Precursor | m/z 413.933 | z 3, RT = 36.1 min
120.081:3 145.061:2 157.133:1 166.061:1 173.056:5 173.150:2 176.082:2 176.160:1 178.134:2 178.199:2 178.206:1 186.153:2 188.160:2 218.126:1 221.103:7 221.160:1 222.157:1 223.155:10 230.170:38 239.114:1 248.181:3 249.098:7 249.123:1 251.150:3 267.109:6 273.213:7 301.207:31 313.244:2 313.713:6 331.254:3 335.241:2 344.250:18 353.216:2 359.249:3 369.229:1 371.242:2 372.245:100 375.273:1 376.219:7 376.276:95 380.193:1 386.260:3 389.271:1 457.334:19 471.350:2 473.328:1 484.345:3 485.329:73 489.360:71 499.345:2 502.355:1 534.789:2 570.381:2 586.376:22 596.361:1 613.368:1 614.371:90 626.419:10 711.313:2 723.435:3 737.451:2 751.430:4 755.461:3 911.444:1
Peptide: (tmt)-AAIEHIK(tmt)
Reliability: 99%
Runners-up: n/a
Modified residues: a TMT 6/10/11-plex tag on the N-terminus and a TMT 6/10/11-plex tag on K7
Formula: C51[13C]8H100N12[15N]2O14
Monoisotopic mass: 1238.7753 Da
Share of listed intensity explained: 90%
Backbone bonds with an ion: 6 of 6
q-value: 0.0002
Measured neutral mass: 1238.777 Da
Annotation: int(HI-CO) = 223.155, cleaved tag = 230.170, int(EH-CO) = 239.114, int(EH-H2O) = 249.098, int(HI) = 251.150, int(EH) = 267.109, a1 = 273.213, b1 = 301.207, y3^2 = 313.713, a2 = 344.250, y1-NH3 = 359.249, y4-H2O^2 = 369.229, b2 = 372.245, b5^2 = 376.219, y1 = 376.276, int(IEH) = 380.193, a3 = 457.334, y2-H2O = 471.350, b3 = 485.329, y2 = 489.360, a4 = 586.376, b4-H2O = 596.361, b4 = 614.371, y3 = 626.419, a5 = 723.435, y4-H2O = 737.451, b5 = 751.430, y4 = 755.461

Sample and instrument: Origin (species): Mus musculus. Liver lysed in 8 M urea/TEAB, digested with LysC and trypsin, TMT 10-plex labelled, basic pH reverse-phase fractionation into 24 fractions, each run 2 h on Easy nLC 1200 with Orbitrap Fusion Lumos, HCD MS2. Conditions of this sample: run type: fraction series; material: liver; genotype: Hlcs floxed; time: 24 h fasted; tmt mix: eGFP-injected control and iCre-injected Hlcs liver knockout; fraction: 6. The peptides come from proteins digested with trypsin. Setup: Orbitrap Fusion Lumos, HCD.